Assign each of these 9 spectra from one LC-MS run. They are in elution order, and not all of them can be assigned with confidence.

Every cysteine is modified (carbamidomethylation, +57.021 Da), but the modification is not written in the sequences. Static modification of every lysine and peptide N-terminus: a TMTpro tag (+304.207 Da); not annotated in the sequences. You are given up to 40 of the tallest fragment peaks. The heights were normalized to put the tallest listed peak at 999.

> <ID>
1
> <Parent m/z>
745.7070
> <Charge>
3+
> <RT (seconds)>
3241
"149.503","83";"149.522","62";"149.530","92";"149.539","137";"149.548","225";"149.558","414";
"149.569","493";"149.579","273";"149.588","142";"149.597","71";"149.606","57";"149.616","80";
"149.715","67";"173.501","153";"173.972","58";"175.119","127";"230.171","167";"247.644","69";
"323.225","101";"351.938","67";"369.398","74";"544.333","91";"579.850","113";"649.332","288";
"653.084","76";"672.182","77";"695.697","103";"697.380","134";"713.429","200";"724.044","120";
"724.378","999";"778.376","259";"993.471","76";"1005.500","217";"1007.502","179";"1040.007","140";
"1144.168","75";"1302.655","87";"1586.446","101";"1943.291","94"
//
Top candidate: unassigned
Measured neutral mass: 2234.099 Da

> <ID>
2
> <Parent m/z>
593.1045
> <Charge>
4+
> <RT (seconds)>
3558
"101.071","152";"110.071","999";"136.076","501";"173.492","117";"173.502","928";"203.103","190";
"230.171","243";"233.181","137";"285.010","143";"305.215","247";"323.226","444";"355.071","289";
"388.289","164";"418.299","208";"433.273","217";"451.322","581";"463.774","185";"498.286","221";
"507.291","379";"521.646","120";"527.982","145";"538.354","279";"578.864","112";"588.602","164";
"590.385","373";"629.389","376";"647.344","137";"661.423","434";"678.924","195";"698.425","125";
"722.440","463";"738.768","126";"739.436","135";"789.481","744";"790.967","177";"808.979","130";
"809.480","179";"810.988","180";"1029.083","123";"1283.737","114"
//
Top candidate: no confident match
Measured neutral mass: 2368.389 Da

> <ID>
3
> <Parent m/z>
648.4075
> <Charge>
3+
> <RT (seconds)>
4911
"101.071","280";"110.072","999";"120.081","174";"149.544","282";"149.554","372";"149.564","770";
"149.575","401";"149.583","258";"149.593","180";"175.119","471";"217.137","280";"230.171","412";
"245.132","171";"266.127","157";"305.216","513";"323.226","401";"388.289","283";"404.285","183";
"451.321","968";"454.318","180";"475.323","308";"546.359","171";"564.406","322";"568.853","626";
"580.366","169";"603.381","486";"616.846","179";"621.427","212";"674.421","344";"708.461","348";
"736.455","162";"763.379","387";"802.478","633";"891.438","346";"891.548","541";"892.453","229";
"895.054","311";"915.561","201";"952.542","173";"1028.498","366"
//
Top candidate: KAVNDVSGLK (prob. 0.90)
Modified residues: only the fixed ones; Precursor mass error: -1.4 ppm; Share of listed intensity explained: 22%; Backbone bonds with an ion: 6 of 9; From protein: Probable rRNA-processing protein EBP2 (Ebna1bp2, Q9D903); Taxon: Mus musculus; Measured neutral mass: 1942.201 Da
What each peak is: {"451.32": "y1", "568.85": "b5++", "305.22": "tag ion", "708.46": "y4", "564.41": "y2", "621.43": "y3", "454.32": "b3++"}

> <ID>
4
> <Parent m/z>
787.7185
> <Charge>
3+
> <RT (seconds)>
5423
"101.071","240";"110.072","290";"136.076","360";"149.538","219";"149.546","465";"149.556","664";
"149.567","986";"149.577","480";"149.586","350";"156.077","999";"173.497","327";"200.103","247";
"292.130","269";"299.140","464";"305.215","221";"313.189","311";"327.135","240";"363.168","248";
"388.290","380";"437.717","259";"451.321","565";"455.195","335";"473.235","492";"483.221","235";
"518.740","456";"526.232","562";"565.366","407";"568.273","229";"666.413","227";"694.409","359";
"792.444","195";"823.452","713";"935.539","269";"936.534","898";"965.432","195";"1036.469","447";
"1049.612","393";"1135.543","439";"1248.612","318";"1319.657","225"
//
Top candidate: no confident match
Measured neutral mass: 2360.134 Da

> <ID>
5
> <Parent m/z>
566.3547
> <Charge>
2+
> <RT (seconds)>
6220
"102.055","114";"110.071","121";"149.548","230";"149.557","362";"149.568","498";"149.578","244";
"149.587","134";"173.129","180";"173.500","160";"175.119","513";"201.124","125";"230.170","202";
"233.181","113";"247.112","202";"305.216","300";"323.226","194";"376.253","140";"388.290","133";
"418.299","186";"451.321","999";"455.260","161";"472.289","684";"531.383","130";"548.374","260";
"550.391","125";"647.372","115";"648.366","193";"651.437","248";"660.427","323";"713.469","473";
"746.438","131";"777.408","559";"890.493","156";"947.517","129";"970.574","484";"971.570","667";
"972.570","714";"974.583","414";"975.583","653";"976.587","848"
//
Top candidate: LLEPLSR (prob. 0.55)
Measured neutral mass: 1130.695 Da
What each peak is: {"472.29": "y4", "175.12": "y1", "660.43": "b3", "305.22": "tag ion", "418.30": "b1", "455.26": "y4-NH3", "531.38": "b2", "102.06": "E immonium"}

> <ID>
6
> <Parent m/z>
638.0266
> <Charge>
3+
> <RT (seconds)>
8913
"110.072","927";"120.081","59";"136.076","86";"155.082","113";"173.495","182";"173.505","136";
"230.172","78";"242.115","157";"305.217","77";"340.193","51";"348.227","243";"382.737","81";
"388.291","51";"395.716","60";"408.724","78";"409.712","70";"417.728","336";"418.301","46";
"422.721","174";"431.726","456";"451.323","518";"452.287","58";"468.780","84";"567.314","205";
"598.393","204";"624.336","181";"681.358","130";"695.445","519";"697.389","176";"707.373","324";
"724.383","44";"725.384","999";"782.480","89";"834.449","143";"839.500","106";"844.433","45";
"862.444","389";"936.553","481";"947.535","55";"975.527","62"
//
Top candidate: no reliable match
Measured neutral mass: 1911.058 Da

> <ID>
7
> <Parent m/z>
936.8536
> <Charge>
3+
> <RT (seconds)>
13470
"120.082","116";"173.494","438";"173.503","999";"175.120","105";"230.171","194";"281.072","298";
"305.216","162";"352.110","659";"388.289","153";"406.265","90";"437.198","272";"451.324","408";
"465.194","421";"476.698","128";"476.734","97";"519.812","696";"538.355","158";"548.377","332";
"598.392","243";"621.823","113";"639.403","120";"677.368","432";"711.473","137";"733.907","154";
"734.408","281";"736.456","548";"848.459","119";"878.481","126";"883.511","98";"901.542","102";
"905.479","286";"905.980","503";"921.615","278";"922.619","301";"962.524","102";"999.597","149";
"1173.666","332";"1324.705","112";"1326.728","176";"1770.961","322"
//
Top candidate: GKEDPWNSISSGALTGAVLAAR (prob. 0.60)
Measured neutral mass: 2807.539 Da
What each peak is: {"519.81": "b4++", "1173.67": "y13", "1770.96": "y18", "305.22": "tag ion", "999.60": "y11", "175.12": "y1"}

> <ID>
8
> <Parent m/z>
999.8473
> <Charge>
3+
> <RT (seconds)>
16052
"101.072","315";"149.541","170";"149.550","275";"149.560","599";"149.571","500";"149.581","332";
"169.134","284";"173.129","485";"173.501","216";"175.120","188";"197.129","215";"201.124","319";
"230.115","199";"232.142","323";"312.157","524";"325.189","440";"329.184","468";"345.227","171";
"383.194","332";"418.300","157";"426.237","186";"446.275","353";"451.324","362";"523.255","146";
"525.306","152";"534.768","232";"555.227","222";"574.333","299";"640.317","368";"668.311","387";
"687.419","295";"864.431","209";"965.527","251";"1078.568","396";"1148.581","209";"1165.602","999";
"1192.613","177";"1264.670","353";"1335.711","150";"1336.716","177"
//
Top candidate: unassigned
Measured neutral mass: 2996.520 Da

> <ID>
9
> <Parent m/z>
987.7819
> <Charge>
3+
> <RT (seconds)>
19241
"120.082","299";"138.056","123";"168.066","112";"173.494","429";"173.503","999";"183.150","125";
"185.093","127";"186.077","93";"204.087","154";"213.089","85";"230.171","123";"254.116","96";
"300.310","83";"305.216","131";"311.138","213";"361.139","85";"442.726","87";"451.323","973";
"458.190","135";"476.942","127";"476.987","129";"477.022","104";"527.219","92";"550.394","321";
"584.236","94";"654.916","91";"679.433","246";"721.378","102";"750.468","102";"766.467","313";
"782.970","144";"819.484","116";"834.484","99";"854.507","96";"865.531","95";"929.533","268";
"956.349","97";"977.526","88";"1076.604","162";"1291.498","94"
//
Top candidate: no peptide assigned
Measured neutral mass: 2960.324 Da

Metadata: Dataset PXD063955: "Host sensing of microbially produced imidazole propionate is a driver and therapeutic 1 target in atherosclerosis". Species: Mus musculus. The protein sample was treated with trypsin for digestion. Instrument: Orbitrap Fusion (fragmentation by HCD).